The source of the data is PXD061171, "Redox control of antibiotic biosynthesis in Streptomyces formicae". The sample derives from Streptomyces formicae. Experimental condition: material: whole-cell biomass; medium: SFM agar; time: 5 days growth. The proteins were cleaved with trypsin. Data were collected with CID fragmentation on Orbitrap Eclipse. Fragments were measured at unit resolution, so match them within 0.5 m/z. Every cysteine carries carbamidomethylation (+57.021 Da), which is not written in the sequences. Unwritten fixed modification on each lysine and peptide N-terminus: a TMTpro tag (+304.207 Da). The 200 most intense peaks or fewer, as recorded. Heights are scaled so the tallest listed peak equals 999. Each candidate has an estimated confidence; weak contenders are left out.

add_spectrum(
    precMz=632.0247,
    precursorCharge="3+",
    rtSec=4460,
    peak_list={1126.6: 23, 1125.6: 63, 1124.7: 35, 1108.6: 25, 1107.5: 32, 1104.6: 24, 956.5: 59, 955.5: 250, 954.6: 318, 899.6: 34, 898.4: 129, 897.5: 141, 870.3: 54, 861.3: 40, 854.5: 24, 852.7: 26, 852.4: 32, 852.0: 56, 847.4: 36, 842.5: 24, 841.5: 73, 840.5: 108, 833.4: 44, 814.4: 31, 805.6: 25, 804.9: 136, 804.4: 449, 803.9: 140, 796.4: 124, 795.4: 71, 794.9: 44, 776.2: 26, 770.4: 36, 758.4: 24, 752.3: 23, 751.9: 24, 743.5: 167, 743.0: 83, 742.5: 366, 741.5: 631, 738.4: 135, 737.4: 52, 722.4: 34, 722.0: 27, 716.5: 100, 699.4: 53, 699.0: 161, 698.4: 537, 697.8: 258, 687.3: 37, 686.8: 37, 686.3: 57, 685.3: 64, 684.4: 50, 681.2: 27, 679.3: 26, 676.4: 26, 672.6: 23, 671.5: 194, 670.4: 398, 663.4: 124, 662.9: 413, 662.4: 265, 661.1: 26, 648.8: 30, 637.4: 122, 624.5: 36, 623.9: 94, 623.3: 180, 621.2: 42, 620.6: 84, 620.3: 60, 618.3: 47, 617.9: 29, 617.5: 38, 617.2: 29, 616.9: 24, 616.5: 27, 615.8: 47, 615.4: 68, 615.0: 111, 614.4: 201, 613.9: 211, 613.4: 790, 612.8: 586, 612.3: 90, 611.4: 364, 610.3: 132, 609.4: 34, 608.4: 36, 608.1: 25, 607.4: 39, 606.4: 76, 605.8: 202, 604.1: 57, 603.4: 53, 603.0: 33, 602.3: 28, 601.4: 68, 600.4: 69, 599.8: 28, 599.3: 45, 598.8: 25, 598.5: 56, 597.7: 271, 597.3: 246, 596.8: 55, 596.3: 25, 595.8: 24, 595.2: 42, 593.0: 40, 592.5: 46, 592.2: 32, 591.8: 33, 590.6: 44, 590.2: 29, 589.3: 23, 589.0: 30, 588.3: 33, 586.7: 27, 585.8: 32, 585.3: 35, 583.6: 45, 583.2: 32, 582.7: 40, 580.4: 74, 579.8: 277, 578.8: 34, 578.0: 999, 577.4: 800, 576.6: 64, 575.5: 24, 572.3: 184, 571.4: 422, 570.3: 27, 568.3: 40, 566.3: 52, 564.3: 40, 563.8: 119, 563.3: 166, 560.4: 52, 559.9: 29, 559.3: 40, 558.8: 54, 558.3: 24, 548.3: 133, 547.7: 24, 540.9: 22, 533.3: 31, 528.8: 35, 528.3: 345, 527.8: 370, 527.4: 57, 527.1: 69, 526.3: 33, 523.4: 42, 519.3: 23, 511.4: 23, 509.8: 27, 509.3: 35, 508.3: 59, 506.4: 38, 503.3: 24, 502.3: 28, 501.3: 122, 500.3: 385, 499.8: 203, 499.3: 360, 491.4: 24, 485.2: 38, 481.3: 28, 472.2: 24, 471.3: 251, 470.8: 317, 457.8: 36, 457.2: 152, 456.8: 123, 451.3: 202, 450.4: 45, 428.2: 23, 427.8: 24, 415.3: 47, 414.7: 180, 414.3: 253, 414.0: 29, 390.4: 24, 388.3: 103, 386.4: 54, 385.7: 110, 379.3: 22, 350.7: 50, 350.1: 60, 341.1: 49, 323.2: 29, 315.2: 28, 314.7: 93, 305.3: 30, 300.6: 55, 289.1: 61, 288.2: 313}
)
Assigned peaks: 288.2 y2, 314.7 b2++, 385.7 b4++, 414.3 b5++, 470.8 b6++, 491.4 b1, 499.3 b7++, 500.3 y4, 501.3 y4 13C, 527.8 b8++, 571.4 y5, 572.3 y5 13C, 577.4 b9++, 612.8 b10++, 662.4 b11++, 670.4 y6, 697.8 b12++, 741.5 y7, 742.5 y7 13C, 770.4 b4, 804.4 b14++, 840.5 y8, 841.5 y8 13C, 897.5 y9, 954.6 y10, 1124.7 y12
Peptide candidates: {"WHAAGLGGVAVAPDLR": "99%"}
Elemental formula: C80[13C]7H137N23[15N]2O22; Calculated mass: 1893.0546 Da; Mass error: -1.2 ppm; Backbone bonds with an ion: 12 of 15; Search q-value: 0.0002; Protein: N-acetyltransferase domain-containing protein (KY5_0142, A0A291Q0F5); Order not fixed by the main ion series: P13-D14, L15-R16